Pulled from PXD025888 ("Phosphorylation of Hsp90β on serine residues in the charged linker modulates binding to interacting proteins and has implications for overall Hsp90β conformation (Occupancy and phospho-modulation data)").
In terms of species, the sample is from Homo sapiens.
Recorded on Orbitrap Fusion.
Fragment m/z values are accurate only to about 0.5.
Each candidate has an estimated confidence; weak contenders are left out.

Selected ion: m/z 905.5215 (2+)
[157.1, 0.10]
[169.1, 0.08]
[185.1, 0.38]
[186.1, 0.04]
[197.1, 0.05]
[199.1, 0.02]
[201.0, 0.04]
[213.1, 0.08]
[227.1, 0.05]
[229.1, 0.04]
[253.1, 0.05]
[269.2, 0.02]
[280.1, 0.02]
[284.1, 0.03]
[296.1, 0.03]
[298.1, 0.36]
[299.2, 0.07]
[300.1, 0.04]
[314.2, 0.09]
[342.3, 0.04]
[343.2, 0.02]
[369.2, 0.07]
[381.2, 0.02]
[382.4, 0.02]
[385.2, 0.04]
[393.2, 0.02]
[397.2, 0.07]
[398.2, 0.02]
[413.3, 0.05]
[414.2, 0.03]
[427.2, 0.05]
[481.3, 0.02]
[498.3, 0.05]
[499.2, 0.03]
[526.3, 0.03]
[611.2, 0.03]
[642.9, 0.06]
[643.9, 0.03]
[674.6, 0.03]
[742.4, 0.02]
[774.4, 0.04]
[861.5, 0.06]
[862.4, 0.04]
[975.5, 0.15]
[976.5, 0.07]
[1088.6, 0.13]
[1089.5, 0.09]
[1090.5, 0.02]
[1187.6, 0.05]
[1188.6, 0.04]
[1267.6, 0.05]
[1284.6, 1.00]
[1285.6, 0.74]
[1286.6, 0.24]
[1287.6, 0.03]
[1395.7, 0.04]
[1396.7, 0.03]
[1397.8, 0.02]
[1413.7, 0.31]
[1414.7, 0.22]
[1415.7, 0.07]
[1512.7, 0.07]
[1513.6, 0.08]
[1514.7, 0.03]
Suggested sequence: ALLVEPVINSYLLAER(+10)
Estimated probability: 99%
Other possibilities: -
Formula: C77[13C]6H138N16[15N]4O24 | Precursor mass error: +0.5 ppm | Bonds covered: 11 of 15 | Measured neutral mass: 1809.028 Da
Assigned peaks: 314.2 [y2] | 385.2 [y3] | 611.2 [y5] | 774.4 [y6] | 861.5 [y7] | 975.5 [y8] | 1088.6 [y9] | 1187.6 [y10] | 1284.6 [y11] | 642.9 [y11^2] | 1413.7 [y12] | 298.1 [b3] | 397.2 [b4] | 526.3 [b5] | 296.1 [y2-18] | 1267.6 [y11-17] | 1395.7 [y12-18] | 280.1 [b3-18] | 157.1 [a2] | 369.2 [a4] | 185.1 [y1 or b2] | 398.2 [b4 M+1] | 862.4 [y7 M+1] | 976.5 [y8 M+1] | 1089.5 [y9 M+1] | 1188.6 [y10 M+1] | 1285.6 [y11 M+1] | 1414.7 [y12 M+1]